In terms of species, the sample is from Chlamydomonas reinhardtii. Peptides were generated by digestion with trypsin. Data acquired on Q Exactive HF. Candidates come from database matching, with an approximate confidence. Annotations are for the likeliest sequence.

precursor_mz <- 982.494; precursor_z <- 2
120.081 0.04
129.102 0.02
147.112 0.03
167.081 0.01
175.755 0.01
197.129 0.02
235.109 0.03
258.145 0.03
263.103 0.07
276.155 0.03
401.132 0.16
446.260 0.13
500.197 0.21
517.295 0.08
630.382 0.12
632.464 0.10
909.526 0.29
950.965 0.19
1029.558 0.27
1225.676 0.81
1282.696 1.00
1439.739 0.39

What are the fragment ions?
{"y1": 147.112, "y2": 276.155, "y4": 446.260, "y5": 517.295, "y6": 630.382, "y10": 1029.558, "y12": 1225.676, "y13": 1282.696, "b2": 263.103, "y1-H2O": 129.102, "y2-H2O": 258.145, "a2": 235.109, "int PV": 197.129, "immonium F": 120.081}

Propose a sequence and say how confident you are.
FDFSNAGPVEAAQLAAVEK [0.99]

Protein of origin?
Alanine--tRNA ligase (CHLRE_02g143200v5, A0A2K3E3Y9), residues 842 to 860.

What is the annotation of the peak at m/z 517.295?
The ion observed at m/z 517.295 is y5. It represents the last 5 residues (AAVEK), charge 1+.

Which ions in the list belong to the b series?
b2.